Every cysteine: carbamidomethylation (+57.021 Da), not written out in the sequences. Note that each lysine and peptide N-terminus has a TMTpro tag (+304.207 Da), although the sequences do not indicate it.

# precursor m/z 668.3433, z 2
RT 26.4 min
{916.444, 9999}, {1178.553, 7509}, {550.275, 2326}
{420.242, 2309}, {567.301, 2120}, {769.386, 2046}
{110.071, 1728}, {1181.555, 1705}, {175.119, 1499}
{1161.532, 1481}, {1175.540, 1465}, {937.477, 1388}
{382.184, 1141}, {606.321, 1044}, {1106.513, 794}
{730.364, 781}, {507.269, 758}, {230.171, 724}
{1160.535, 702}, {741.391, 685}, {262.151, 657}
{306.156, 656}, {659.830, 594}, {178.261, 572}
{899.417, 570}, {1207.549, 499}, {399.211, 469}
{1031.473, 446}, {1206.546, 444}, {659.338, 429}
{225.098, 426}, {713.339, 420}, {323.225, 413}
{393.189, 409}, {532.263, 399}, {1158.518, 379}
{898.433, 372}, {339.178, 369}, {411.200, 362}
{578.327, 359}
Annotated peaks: 175.12 y1, 262.15 y2, 399.21 y3, 567.30 y5, 730.36 y6, 916.44 y7, 420.24 b1, 606.32 b2, 769.39 b3, 937.48 b5, 382.18 y3-NH3, 550.28 y5-NH3, 713.34 y6-NH3, 898.43 y7-H2O, 899.42 y7-NH3, 578.33 a2, 741.39 a3, 659.34 precursor-H2O++, 659.83 precursor-NH3++, 225.10 internal-HS, 306.16 internal-PAH, 393.19 internal-PAHS, 110.07 imm H
Peptide call: DWYPAHSR
Reliability: secure
Modified residues: only the fixed ones; Molecular formula: C55[13C]7H87N15[15N]2O16; Precursor mass error: +2.1 ppm; Explained intensity: 63%; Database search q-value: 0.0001; Protein match: Heat shock protein beta-1 (Hspb1, P14602); Taxon: Mus musculus; Observed mass: 1334.672 Da

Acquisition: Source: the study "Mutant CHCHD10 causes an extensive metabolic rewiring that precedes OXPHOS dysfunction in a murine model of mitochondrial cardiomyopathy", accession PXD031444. The biological source of the sample is Mus musculus. Conditions of this sample: material: heart. enzyme=trypsin. The fragmentation method was HCD, and the measurements were made on Orbitrap Fusion Lumos.